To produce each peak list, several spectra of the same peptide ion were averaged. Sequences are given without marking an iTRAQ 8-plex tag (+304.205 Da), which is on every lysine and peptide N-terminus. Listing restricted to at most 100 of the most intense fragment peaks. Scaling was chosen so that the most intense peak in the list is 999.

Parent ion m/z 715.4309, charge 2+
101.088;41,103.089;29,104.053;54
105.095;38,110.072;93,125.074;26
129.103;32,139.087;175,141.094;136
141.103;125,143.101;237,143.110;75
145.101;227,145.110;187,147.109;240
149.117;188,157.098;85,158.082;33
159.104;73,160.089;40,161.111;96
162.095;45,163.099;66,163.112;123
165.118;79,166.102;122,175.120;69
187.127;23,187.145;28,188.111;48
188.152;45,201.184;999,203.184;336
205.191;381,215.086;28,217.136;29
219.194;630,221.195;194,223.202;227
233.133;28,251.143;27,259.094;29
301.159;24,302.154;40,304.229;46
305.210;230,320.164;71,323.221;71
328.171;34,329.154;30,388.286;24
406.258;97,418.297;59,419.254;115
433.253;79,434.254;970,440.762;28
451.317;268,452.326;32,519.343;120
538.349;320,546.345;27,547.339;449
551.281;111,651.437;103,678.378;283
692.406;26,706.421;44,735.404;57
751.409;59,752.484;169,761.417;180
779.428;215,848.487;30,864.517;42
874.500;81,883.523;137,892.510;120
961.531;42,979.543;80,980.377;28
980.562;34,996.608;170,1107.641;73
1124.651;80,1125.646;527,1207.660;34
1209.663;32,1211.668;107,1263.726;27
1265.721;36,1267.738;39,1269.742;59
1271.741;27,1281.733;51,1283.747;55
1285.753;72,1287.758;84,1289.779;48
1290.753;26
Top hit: ELMTISK
Posterior probability: 99%
Mods: only the fixed ones | Formula: C49[13C]14H112N14[15N]2O18S | Calculated monoisotopic mass: 1428.8472 Da | Intensity explained: 34% | Source protein: Dihydrolipoyllysine-residue acetyltransferase component of pyruvate dehydrogenase complex (aceF, P06959) | Location: 525-531
Explained peaks: {"451.317": "y1", "538.349": "y2", "651.437": "y3", "752.484": "y4", "883.523": "y5", "996.608": "y6", "434.254": "b1", "547.339": "b2", "678.378": "b3", "779.428": "b4", "892.510": "b5", "979.543": "b6", "761.417": "b4-H2O", "874.500": "b5-H2O", "961.531": "b6-H2O", "406.258": "a1", "519.343": "a2", "864.517": "a5", "706.421": "precursor-H2O^2", "104.053": "M immonium", "305.210": "intact tag", "452.326": "y1 iso1", "980.562": "b6 iso1"}

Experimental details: The sample material stems from Escherichia coli. Fragmentation mode: HCD.